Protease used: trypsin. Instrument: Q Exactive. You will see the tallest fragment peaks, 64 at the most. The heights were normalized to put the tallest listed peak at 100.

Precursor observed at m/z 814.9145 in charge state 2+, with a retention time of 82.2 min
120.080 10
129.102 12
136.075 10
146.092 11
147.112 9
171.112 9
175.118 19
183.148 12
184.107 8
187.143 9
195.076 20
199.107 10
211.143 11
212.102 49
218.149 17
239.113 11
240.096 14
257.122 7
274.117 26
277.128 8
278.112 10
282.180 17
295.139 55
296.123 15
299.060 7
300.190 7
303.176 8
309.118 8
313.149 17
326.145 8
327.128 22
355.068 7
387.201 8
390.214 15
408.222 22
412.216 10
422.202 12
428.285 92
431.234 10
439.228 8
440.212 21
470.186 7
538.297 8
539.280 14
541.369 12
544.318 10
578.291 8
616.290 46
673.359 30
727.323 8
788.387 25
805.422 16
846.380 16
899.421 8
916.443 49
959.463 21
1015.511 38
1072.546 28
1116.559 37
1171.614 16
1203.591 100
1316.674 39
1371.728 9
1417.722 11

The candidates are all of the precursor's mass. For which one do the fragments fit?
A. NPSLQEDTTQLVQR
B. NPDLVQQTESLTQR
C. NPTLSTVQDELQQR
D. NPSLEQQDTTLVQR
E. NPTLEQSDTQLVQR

Chosen: C (NPTLSTVQDELQQR). b and y ions with a match: 5 for A, 7 for B, 14 for C, 5 for D and 7 for E.

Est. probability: 0.99
Peak assignments:
| m/z | ion |
|---|---|
| 1203.591 | y10 |
| 295.139 | b3-H2O |
| 916.443 | y7 |
| 212.102 | b2 |
| 1316.674 | y11 |
| 1015.511 | y8 |
| 1116.559 | y9 |
| 673.359 | y5 |
| 788.387 | y6 |
| 408.222 | b4-H2O |
| 195.076 | b2-NH3 |
| 175.118 | y1 |
| 313.149 | b3 |
| 296.123 | b3-NH3 |
| 1417.722 | y12 |
| 544.318 | y4 |
| 431.234 | y3 |
| 199.107 | int(PT) |
| 171.112 | int(PT-CO) |
| 184.107 | a2 |
| 899.421 | y7-NH3 |
| 303.176 | y2 |
| 257.122 | int(QQ) |